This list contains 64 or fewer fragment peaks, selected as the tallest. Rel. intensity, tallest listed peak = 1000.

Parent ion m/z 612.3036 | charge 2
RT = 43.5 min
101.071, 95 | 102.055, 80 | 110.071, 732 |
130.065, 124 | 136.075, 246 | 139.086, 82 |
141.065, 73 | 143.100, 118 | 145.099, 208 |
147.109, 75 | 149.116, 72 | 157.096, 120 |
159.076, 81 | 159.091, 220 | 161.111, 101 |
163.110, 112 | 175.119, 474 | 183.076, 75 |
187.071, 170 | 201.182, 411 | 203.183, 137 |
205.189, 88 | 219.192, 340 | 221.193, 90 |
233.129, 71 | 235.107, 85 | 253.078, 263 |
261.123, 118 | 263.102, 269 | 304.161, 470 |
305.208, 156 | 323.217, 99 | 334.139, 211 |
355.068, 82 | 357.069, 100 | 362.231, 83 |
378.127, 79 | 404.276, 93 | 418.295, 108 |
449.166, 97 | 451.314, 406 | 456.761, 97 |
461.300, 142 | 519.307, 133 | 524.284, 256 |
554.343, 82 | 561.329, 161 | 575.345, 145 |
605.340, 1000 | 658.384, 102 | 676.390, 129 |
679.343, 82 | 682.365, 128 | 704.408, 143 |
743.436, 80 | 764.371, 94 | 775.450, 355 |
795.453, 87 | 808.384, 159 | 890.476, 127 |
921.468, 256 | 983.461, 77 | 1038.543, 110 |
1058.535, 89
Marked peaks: imm(Y) at 136.08, a2 at 159.08, y1 at 175.12, b2 at 187.07, b3 at 334.14, int(DFD) at 378.13, b4 at 449.17, y5 at 605.34, y6 at 704.41, y7 at 775.45, y8 at 890.48
ID: ADFDAVPYLGR
Est. probability: 0.99
Modified residues: none | Error: -4.6 ppm | Cleavages seen: 6 of 10 | From protein: Uncharacterized protein (C7M84_008705, A0A3R7PIC1) | Measured neutral mass: 1222.593 Da | Order not fixed by the main ion series: A1-D2, P7-G10

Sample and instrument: This sample is of Penaeus vannamei origin. Recorded for this sample: material: hepatopancreas; treatment: white spot syndrome virus infection; time: 12 h post infection. Digestion protease: trypsin. What were the spectra measured on? Q Exactive HF.